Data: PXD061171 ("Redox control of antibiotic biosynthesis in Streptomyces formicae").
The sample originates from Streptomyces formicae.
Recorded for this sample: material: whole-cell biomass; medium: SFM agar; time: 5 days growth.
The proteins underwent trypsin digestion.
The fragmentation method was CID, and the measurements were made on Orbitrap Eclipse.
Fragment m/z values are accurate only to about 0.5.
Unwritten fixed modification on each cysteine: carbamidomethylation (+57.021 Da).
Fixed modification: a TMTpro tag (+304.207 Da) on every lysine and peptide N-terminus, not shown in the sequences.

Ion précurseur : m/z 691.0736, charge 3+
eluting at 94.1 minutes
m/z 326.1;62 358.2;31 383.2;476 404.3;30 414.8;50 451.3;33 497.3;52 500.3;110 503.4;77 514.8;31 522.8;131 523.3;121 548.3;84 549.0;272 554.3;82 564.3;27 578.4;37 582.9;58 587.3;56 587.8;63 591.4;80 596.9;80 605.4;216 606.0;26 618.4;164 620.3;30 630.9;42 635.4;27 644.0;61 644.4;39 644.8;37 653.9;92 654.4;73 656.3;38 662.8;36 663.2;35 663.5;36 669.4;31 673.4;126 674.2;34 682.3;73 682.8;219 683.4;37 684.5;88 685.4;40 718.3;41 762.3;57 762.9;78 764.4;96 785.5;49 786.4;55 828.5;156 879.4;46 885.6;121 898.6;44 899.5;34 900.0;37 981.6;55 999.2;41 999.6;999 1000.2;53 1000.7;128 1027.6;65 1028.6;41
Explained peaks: 605.4 -> b4 | 522.8 -> b8++ | 684.5 -> y6 | 548.3 -> b3 | 1027.6 -> y9 | 785.5 -> y7 | 898.6 -> y8 | 1028.6 -> y9 13C | 718.3 -> b5 | 685.4 -> y6 13C
ID: GVSGILNVEITPELAVR (0.90)
PTMs: only the fixed ones
Elemental formula: C86[13C]7H160N22[15N]2O28
Monoisotopic mass: 2070.2009 Da
Precursor error: -1.0 ppm
Share of listed intensity explained: 14%
Backbone bonds with an ion: 7 of 16
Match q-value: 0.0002